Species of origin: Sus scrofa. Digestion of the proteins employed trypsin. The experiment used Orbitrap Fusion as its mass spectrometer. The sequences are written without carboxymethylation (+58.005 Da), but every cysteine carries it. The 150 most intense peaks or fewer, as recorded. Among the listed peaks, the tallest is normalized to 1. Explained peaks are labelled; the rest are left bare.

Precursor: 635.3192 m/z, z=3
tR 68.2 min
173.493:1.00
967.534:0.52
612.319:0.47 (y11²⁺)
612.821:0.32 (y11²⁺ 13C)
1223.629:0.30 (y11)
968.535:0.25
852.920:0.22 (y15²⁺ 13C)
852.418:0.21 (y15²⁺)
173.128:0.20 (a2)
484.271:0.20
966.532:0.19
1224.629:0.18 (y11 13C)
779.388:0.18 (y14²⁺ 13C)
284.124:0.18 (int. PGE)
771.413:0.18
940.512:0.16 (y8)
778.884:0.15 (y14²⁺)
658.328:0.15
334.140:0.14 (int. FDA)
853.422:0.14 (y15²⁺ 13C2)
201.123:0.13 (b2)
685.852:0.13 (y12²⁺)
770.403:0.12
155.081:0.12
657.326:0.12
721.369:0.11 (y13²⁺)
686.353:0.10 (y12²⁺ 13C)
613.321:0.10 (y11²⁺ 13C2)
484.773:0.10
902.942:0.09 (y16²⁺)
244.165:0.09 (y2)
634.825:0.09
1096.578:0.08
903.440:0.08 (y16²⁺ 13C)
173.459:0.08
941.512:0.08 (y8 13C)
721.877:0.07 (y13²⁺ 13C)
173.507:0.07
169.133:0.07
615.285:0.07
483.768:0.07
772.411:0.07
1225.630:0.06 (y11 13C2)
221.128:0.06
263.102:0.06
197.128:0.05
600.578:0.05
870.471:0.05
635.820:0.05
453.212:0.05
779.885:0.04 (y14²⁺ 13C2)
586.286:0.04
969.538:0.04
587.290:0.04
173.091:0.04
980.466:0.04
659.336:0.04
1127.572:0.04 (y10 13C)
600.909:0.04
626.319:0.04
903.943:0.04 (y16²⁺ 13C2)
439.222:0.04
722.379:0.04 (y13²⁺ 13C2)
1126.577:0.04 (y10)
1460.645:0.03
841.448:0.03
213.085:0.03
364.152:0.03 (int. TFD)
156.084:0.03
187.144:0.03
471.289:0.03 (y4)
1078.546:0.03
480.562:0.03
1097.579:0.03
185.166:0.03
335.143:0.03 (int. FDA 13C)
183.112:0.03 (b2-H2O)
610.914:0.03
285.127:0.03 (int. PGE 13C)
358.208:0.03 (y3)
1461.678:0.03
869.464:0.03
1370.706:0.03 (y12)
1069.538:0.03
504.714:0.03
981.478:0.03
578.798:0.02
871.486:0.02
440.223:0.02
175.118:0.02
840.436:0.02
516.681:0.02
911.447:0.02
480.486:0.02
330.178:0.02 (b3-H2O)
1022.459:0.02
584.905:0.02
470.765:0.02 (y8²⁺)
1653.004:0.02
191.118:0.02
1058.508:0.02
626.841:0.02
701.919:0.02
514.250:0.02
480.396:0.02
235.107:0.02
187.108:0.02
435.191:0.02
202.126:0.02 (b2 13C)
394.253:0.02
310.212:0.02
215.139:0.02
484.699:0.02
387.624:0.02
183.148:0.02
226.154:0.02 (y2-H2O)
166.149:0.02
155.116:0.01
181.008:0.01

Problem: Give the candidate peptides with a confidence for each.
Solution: VTFDAFPGEPDKELNPK
Confidence: almost certain
Likely also present: ATEPVIAFYEK (2+), giving 173.091 -> b2 | 439.222 -> y3 | 586.286 -> y4 | 657.326 -> y5 | 770.403 -> y6 | 966.532 -> y8